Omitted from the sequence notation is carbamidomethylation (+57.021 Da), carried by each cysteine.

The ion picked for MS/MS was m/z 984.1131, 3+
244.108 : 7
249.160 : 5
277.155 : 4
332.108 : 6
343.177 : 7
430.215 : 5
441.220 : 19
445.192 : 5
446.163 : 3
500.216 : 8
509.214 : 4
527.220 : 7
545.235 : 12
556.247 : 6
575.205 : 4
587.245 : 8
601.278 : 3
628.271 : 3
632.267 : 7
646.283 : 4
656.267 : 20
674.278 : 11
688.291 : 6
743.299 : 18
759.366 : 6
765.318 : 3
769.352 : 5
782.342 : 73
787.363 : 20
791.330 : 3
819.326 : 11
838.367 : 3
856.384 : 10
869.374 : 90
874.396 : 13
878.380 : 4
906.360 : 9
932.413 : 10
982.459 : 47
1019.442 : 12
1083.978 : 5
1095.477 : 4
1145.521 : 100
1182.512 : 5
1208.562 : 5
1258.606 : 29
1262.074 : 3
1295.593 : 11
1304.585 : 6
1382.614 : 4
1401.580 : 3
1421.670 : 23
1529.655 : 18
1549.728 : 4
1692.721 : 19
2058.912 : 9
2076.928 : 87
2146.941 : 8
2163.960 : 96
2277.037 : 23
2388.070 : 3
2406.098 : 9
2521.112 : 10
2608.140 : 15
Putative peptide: VGWSDEISPEN[Ammonia-loss]GFQYIYLSPEDHER
Estimated confidence: likely, 70%
Could also be: -
Precursor neutral mass: 2949.317 Da
Peaks accounted for: 244.108: int(GW) | 249.160: int(YI-CO) | 277.155: int(YI) | 332.108: int(SDE) | 343.177: b(3) | 441.220: y(3) | 445.192: int(SDEI) | 527.220: b(5)-H2O | 545.235: b(5) | 556.247: y(4) | 646.283: a(6) | 656.267: b(6)-H2O | 674.278: b(6) | 759.366: a(7) | 765.318: y(6)-NH3 | 769.352: b(7)-H2O | 782.342: y(6) | 787.363: b(7) | 856.384: b(8)-H2O | 869.374: y(7) | 874.396: b(8) | 982.459: y(8) | 1145.521: y(9) | 1258.606: y(10) | 1304.585: y(22) 2+ | 1421.670: y(11) | 1529.655: b(14) | 1549.728: y(12) | 1692.721: b(15) | 2058.912: y(17)-H2O | 2076.928: y(17) | 2146.941: y(18)-NH3 | 2163.960: y(18) | 2277.037: y(19) | 2388.070: y(20)-H2O | 2406.098: y(20) | 2521.112: y(21) | 2608.140: y(22)

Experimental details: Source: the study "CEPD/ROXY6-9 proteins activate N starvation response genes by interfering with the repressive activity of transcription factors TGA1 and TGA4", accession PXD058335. The origin of the sample is Arabidopsis thaliana. Sample conditions: strain: Col-0; material: root; treatment: biotin 150 µM, 1 h; extract: streptavidin pull-down of biotinylated proteins. Proteins were proteolysed with trypsin. The spectra were recorded on Q Exactive HF. Charge deconvolution was applied to those fragments whose charge was readable.